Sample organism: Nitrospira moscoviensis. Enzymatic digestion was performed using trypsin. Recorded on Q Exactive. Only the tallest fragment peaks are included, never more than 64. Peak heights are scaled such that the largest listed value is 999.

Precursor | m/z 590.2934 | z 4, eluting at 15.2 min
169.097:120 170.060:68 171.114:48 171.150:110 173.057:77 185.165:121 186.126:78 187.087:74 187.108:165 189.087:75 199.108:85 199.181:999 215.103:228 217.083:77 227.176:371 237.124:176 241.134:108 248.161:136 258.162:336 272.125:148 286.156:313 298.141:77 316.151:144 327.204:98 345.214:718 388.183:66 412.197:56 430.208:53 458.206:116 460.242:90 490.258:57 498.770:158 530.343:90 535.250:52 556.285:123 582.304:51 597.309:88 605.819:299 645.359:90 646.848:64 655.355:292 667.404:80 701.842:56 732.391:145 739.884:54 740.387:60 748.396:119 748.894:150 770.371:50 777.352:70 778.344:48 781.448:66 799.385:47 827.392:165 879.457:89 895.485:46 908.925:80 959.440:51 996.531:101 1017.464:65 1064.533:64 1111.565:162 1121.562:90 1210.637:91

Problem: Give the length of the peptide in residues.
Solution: The peptide is 24 residues long.

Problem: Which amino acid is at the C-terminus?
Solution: That is lysine (K).

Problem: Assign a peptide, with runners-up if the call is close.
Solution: IIVDTYGGHGSHGGGAFSGKDPTK
Assignment confidence: very strong

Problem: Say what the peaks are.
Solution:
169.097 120 ?
170.060 68 ?
171.114 48 int PT-28
171.150 110 ?
173.057 77 ?
185.165 121 ?
186.126 78 int GK
187.087 74 ?
187.108 165 int VD-28
189.087 75 int DT-28
199.108 85 int PT
199.181 999 a2
215.103 228 int VD
217.083 77 int DT
227.176 371 b2
237.124 176 ?
241.134 108 ?
248.161 136 y2
258.162 336 ?
272.125 148 ?
286.156 313 y5-17^2+
298.141 77 int VDT-18
316.151 144 int VDT
327.204 98 y3-18
345.214 718 y3
388.183 66 int SGKD
412.197 56 ?
430.208 53 ?
458.206 116 ?
460.242 90 y4
490.258 57 ?
498.770 158 ?
530.343 90 ?
535.250 52 ?
556.285 123 ?
582.304 51 ?
597.309 88 ?
605.819 299 ?
645.359 90 y6
646.848 64 ?
655.355 292 ?
667.404 80 ?
701.842 56 y15^2+
732.391 145 y7
739.884 54 ?
740.387 60 ?
748.396 119 ?
748.894 150 ?
770.371 50 y16^2+
777.352 70 ?
778.344 48 ?
781.448 66 ?
799.385 47 ?
827.392 165 y18^2+
879.457 89 y8
895.485 46 ?
908.925 80 y19^2+
959.440 51 y20^2+
996.531 101 ?
1017.464 65 ?
1064.533 64 y11
1111.565 162 ?
1121.562 90 y12
1210.637 91 ?

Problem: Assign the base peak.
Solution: m/z 199.181 corresponds to a2, i.e. the first 2 residues (II), charge 1+, minus CO.

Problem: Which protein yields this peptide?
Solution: S-adenosylmethionine synthase (metK, A0A0K2G880), residues 244 to 267.